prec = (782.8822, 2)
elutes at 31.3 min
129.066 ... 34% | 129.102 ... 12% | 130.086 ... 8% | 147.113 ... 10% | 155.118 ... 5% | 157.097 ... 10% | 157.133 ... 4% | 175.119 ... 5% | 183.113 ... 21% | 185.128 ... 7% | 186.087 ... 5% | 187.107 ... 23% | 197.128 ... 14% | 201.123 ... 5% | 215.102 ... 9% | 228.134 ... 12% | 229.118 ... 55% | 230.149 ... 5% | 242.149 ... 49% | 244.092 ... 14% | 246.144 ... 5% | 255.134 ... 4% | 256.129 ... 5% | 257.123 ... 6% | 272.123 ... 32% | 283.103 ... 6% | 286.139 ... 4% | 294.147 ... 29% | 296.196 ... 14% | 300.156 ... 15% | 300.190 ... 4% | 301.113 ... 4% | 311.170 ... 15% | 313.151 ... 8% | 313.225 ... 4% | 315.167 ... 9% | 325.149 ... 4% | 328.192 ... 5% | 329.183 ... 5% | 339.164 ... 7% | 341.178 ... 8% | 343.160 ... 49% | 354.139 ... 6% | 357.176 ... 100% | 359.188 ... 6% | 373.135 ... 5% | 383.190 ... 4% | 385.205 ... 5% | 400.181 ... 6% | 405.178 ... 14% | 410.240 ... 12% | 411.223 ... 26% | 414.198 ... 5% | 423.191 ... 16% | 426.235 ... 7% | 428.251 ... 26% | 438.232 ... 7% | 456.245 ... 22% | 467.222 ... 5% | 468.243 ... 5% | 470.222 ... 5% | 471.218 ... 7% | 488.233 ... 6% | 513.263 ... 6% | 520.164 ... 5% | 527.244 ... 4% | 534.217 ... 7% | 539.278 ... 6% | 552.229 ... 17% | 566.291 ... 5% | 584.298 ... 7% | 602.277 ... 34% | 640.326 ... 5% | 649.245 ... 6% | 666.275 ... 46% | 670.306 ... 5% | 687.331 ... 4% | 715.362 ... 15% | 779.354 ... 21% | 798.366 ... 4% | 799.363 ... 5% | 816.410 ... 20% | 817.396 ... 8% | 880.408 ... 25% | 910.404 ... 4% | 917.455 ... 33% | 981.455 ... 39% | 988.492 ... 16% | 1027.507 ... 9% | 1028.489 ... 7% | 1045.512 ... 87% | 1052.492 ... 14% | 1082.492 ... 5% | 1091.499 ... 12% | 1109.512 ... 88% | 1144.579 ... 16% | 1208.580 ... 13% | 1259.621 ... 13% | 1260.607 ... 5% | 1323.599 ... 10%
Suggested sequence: GALDVGATTINEEM[Oxidation]K (confidence 0.99)
Elemental formula: C64H109N17O26S
Calculated monoisotopic mass: 1563.7450 Da
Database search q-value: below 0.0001
Neutral mass: 1563.750 Da
Residues the ladder does not order: G1-A2
Identified fragments: 129.066 = b2, 129.102 = y1-H2O, 130.086 = y1-NH3, 147.113 = y1, 157.097 = int. VG, 157.133 = int. AL-CO, 185.128 = int. AL, 187.107 = int. DV-CO, 201.123 = int. LD-CO, 215.102 = int. DV, 228.134 = int. IN, 229.118 = int. LD, 230.149 = y2-CH4SO, 242.149 = b3, 244.092 = int. NE, 272.123 = int. DVG, 294.147 = y2, 300.156 = int. ALD, 329.183 = a4, 339.164 = b4-H2O, 343.160 = int. DVGA, 357.176 = b4, 373.135 = int. NEE, 385.205 = int. LDVG, 405.178 = y3-H2O, 423.191 = y3, 428.251 = a5, 438.232 = b5-H2O, 456.245 = b5, 488.233 = y4-CH4SO, 513.263 = b6, 534.217 = y4-H2O, 552.229 = y4, 566.291 = b7-H2O, 584.298 = b7, 602.277 = y5-CH4SO, 649.245 = y5-NH3, 666.275 = y5, 715.362 = y6-CH4SO, 779.354 = y6, 816.410 = y7-CH4SO, 880.408 = y7, 917.455 = y8-CH4SO, 981.455 = y8, 988.492 = y9-CH4SO, 1045.512 = y10-CH4SO, 1052.492 = y9, 1091.499 = y10-H2O, 1109.512 = y10, 1144.579 = y11-CH4SO, 1208.580 = y11, 1323.599 = y12

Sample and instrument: Proteolysis: trypsin. MS instrument: Q Exactive | fragmentation: HCD.